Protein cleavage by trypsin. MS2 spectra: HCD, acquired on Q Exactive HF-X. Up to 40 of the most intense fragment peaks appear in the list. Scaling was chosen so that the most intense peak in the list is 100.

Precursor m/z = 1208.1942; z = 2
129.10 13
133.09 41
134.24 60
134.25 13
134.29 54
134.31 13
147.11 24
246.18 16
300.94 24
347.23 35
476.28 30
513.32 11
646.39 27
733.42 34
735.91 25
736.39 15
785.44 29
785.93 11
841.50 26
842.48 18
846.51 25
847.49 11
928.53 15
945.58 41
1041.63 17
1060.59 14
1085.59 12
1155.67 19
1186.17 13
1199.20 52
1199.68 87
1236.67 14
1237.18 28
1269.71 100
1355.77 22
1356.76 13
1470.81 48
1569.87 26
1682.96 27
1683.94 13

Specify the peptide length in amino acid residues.
Length: 23 residues.

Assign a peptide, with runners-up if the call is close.
RVSGITNLSLNSIDVLSGLETVK
Match confidence: near certain

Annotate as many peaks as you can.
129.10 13 y1-H2O
133.09 41 ?
134.24 60 ?
134.25 13 ?
134.29 54 ?
134.31 13 ?
147.11 24 y1
246.18 16 y2
300.94 24 ?
347.23 35 y3
476.28 30 y4
513.32 11 b5
646.39 27 y6
733.42 34 y7
735.91 25 b14(2+)
736.39 15 ?
785.44 29 b15(2+)
785.93 11 ?
841.50 26 b8
842.48 18 ?
846.51 25 y8
847.49 11 ?
928.53 15 b9
945.58 41 y9
1041.63 17 b10
1060.59 14 y10
1085.59 12 b21(2+)
1155.67 19 b11
1186.17 13 ?
1199.20 52 precursor-H2O(2+)
1199.68 87 precursor-NH3(2+)
1236.67 14 ?
1237.18 28 ?
1269.71 100 ?
1355.77 22 b13
1356.76 13 y13-H2O
1470.81 48 b14
1569.87 26 b15
1682.96 27 b16
1683.94 13 ?

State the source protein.
Adenylosuccinate synthetase (purA, A0A2R8A4T9, Carnobacterium divergens), residues 319 to 341 (other genes whose proteins hold it: 1).

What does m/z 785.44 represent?
At m/z 785.44 the ion is b15(2+), which denotes the first 15 residues (RVSGITNLSLNSIDV), charge 2+.